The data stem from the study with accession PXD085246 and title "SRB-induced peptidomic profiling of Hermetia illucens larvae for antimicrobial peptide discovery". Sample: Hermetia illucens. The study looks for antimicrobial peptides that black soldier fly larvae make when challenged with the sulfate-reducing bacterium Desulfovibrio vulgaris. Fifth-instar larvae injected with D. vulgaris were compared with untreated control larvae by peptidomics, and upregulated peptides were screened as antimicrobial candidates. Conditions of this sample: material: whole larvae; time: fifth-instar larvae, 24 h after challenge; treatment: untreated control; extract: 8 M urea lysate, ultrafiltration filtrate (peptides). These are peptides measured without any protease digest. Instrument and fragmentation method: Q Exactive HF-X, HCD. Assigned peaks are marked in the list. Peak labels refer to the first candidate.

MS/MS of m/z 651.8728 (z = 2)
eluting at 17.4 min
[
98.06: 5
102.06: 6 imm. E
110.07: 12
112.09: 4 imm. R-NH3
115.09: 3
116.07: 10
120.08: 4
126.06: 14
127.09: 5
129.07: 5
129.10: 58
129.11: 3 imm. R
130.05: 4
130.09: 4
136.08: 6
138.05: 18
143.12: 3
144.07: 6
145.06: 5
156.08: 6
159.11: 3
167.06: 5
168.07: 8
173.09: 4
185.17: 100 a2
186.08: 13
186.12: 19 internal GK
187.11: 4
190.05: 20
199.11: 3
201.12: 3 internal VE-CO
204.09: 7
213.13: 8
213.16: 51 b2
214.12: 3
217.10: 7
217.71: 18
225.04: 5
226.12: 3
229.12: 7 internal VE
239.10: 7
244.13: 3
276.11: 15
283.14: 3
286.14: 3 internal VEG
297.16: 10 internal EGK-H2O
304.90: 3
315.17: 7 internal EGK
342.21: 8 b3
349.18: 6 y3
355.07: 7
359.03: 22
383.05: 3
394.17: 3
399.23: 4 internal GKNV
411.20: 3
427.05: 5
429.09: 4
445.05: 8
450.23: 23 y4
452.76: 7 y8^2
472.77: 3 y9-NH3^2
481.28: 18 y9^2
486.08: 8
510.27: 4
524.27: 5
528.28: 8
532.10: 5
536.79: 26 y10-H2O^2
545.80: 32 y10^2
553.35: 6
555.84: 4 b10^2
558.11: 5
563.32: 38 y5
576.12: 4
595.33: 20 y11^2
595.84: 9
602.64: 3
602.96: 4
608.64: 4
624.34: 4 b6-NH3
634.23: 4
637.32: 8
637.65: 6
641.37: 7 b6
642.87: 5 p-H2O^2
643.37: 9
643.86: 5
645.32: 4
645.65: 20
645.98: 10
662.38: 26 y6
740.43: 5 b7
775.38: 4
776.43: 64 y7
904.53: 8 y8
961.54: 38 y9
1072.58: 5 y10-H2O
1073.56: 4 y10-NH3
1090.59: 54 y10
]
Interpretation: LVEGKNVITRSS (99%)
Modifications: none
Elemental formula: C55H99N17O19
Explained intensity: 56%
Backbone bonds with an ion: 10 of 11
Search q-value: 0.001
Protein: Uncharacterized protein (HERILL_LOCUS7955, A0A7R8UQI8)
Position in protein: 565-576
Species: Hermetia illucens
Order taken from the database: none